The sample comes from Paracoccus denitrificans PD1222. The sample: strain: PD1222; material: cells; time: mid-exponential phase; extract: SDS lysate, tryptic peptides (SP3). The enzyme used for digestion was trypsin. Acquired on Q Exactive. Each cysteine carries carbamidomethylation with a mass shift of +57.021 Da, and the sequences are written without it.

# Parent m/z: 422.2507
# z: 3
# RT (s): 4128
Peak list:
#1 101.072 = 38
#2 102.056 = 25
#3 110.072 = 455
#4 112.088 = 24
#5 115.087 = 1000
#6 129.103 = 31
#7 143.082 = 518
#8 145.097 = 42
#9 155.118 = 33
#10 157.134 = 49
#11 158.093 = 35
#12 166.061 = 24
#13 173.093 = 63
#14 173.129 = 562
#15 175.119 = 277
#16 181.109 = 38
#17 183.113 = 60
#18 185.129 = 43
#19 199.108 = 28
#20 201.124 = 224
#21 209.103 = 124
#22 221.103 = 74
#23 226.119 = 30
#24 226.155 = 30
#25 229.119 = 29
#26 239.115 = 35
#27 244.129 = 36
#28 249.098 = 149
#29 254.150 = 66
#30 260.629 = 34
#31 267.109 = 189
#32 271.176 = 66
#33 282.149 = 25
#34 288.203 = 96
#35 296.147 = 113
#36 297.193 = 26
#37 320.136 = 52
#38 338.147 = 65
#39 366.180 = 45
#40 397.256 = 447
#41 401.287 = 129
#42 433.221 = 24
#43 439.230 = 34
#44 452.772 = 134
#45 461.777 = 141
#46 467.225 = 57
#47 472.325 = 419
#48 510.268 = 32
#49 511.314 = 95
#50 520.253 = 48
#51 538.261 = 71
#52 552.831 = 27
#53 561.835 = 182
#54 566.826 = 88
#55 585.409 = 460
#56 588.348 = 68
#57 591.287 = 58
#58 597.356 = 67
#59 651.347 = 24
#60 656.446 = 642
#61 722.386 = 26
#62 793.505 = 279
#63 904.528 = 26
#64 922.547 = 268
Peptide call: AATVEHALALLR (prob. 99%)
Mods: none | Mass error: +0.3 ppm | Bond coverage: 11 of 11 | Protein: CinA domain protein (Pden_3665, A1B888) | Position in protein: 124-135 | Protein's organism: Paracoccus denitrificans | Observed mass: 1263.730 Da | Residues the ladder does not order: none
Marked peaks:
175.119	y1 +R
288.203	y2 +L
401.287	y3 +L
472.325	y4 +A
585.409	y5 +L
656.446	y6 +A
793.505	y7 +H
397.256	y7²⁺
922.547	y8 +E
461.777	y8²⁺
511.314	y9²⁺ +V
561.835	y10²⁺ +T
597.356	y11²⁺ +A
143.082	b2 +AA
244.129	b3 +T
158.093	y1-NH3
271.176	y2-NH3
452.772	y8-H2O²⁺
552.831	y10-H2O²⁺
588.348	y11-H2O²⁺
226.119	b3-H2O
591.287	b6-H2O
296.147	b6-H2O²⁺
115.087	a2
145.097	int AT-CO
157.134	int AL-CO
173.093	int AT
173.129	int TV-CO
181.109	int HA-CO
183.113	int TV-H2O
185.129	int AL
201.124	int TV
209.103	int HA
229.119	int VE
239.115	int EH-CO
249.098	int EH-H2O
267.109	int EH
320.136	int EHA-H2O
338.147	int EHA
366.180	int VEH
467.225	int TVEH
102.056	imm. E
110.072	imm. H
112.088	imm. R-NH3